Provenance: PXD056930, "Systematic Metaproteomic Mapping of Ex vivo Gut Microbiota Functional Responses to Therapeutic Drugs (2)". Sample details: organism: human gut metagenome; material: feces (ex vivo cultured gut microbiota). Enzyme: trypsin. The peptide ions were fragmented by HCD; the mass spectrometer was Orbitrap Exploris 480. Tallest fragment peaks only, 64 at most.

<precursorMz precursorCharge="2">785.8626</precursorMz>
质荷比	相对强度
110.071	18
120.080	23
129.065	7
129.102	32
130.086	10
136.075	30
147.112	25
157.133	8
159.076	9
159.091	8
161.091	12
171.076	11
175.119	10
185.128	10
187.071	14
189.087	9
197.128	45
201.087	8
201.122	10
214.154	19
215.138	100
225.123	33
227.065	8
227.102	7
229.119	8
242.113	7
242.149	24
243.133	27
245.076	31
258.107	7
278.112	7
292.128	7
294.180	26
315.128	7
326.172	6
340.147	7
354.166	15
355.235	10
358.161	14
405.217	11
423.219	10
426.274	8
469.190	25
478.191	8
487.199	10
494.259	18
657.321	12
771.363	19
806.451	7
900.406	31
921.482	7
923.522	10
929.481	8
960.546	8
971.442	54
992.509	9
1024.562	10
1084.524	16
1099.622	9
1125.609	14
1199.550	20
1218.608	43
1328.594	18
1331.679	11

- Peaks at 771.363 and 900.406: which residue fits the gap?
  Peak-to-peak difference 129.043; matches glutamate (E), residue mass 129.043.

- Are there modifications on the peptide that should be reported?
  The answer is no.

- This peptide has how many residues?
  It contains 13 residues.

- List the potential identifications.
  ELEDLAENYAEFK
Probability correct: 99%

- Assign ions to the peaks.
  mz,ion
147.11,y1 +K
294.18,y2 +F
423.22,y3 +E
494.26,y4 +A
657.32,y5 +Y
771.36,y6 +N
900.41,y7 +E
971.44,y8 +A
1084.52,y9 +L
1199.55,y10 +D
1328.59,y11 +E
243.13,b2 +EL
487.20,b4 +ED
129.10,y1-H2O
130.09,y1-NH3
225.12,b2-H2O
354.17,b3-H2O
469.19,b4-H2O
215.14,a2
157.13,int(LA-CO)
185.13,int(LA)
201.09,int(AE)
201.12,int(DL-CO)
227.07,int(ED-H2O)
229.12,int(DL)
245.08,int(ED)
278.11,int(NY)
315.13,int(AEN)
340.15,int(LED-H2O)
358.16,int(LED)
478.19,int(AENY)
120.08,imm F
136.08,imm Y

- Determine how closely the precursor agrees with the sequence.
  Error -5.9 ppm vs. calculated m/z 785.8672.

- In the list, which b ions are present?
  b2 and b4.

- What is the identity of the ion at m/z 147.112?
  The signal at m/z 147.112 is annotated y1: the last residue (K), charge 1+.

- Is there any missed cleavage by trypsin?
  None present.